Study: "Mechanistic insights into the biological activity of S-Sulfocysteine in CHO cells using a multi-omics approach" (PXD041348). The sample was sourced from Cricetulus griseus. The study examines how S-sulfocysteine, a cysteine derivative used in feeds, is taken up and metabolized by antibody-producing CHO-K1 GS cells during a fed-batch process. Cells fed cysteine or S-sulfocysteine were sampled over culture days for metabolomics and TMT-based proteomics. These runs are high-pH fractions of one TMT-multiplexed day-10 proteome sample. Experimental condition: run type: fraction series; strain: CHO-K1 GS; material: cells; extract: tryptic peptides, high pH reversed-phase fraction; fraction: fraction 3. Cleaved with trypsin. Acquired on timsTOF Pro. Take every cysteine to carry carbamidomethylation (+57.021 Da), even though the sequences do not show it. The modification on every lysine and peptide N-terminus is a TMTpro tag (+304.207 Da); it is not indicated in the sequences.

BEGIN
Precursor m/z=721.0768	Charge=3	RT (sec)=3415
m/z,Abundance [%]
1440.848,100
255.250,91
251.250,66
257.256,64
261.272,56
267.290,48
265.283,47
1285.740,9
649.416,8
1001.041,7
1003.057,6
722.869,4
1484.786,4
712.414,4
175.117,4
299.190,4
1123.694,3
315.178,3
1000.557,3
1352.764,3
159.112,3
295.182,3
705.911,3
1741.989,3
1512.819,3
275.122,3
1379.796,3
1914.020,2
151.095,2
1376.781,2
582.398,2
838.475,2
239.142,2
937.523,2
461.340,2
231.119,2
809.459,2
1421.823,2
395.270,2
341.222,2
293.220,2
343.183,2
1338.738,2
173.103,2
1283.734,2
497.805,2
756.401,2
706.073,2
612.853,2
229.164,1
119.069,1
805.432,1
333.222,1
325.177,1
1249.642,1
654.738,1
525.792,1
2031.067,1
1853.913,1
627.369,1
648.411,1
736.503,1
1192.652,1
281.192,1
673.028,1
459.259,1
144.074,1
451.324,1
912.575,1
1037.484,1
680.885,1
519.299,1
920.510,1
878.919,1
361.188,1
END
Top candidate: KAADETQCPTK (highly likely, 90%)
Precursor mass error: +2.6 ppm
Backbone bonds with an ion: 6 of 10
Protein's organism: Cricetulus griseus
Identified fragments:
mz,ion
451.324,y1
497.805,b4²⁺
612.853,b6²⁺
649.416,y3
805.432,b9²⁺
809.459,y4
937.523,y5
1352.764,b7
1512.819,b8